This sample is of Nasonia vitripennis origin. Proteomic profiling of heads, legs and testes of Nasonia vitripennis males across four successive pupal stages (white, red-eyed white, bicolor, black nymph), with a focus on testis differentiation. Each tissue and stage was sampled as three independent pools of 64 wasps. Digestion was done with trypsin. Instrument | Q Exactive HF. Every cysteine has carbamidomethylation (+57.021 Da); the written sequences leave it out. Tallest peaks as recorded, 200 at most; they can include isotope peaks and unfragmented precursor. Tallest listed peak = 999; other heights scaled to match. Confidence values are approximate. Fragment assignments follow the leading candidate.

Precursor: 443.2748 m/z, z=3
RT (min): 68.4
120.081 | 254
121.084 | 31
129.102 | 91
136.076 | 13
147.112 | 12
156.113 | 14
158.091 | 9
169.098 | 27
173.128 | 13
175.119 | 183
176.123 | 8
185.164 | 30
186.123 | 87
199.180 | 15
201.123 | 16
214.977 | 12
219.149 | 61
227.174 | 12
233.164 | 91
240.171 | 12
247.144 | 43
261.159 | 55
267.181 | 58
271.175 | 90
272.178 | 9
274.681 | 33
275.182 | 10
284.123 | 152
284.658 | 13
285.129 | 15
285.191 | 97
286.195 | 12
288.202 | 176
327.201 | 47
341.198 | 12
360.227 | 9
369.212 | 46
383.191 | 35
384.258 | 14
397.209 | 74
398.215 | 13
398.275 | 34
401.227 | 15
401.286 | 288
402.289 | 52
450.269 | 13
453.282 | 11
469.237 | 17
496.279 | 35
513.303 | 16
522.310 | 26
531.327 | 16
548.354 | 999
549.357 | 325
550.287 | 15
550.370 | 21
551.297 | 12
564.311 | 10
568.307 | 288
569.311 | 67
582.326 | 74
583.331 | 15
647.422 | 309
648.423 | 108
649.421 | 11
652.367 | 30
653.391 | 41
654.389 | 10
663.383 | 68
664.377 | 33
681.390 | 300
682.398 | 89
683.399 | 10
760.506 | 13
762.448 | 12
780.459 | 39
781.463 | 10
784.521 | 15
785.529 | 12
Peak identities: 120.081 -> imm(F) | 121.084 -> imm(F) iso1 | 158.091 -> y1-NH3 | 169.098 -> b2-NH3 | 175.119 -> y1 | 176.123 -> y1 iso1 | 186.123 -> b2 | 199.180 -> internal II-CO | 219.149 -> internal VF-CO | 227.174 -> internal II | 233.164 -> internal FI-CO | 247.144 -> internal VF | 261.159 -> internal FI | 267.181 -> b3-H2O | 271.175 -> y2-NH3 | 272.178 -> y2-NH3 iso1 | 274.681 -> y4²⁺ | 275.182 -> y4²⁺ iso1 | 284.123 -> internal PAD | 284.658 -> b6²⁺ | 285.129 -> internal PAD iso1 | 285.191 -> b3 | 286.195 -> b3 iso1 | 288.202 -> y2 | 341.198 -> b7²⁺ | 360.227 -> internal IVF | 383.191 -> internal VPAD | 384.258 -> y3-NH3 | 397.209 -> internal PADI | 398.215 -> internal PADI iso1 | 401.286 -> y3 | 402.289 -> y3 iso1 | 453.282 -> b5 | 496.279 -> internal PADIV | 522.310 -> y9²⁺ | 531.327 -> y4-NH3 | 548.354 -> y4 | 549.357 -> y4 iso1 | 568.307 -> b6 | 569.311 -> b6 iso1 | 647.422 -> y5 | 648.423 -> y5 iso1 | 649.421 -> y5 iso2 | 663.383 -> b7-H2O | 681.390 -> b7 | 682.398 -> b7 iso1 | 683.399 -> b7 iso2 | 760.506 -> y6 | 762.448 -> b8-H2O | 780.459 -> b8 | 781.463 -> b8 iso1
Proposed peptide: GKVPADIVFIIR (confident)
Explained intensity: 87%; Bond coverage: 9 of 11; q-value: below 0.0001; Protein: J domain-containing protein (A0A7M7IRE2); Measured neutral mass: 1326.803 Da; Order taken from the database: G1-K2, P4-A5